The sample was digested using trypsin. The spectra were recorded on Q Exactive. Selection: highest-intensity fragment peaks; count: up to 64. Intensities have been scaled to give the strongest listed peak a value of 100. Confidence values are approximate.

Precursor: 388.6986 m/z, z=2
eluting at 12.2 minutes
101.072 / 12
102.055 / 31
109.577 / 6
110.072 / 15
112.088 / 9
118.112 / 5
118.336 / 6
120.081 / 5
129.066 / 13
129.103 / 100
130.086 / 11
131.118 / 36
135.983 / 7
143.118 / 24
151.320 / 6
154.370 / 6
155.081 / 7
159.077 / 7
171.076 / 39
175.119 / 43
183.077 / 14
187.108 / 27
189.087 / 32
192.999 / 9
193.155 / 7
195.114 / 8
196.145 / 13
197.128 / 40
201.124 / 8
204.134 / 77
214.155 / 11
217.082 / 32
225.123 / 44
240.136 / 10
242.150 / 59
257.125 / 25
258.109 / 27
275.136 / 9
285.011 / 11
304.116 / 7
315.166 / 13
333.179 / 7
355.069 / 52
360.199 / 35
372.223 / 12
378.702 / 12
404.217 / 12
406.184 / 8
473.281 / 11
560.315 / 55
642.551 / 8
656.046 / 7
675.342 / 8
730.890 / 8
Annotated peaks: 560.32 -> y5; 175.12 -> y1; 360.20 -> y3; 189.09 -> a2; 217.08 -> b2; 473.28 -> y4; 112.09 -> immonium R-NH3; 675.34 -> y6; 304.12 -> b3
Hits:
- TDSLANR (prob. 0.65)
Observed mass: 775.383 Da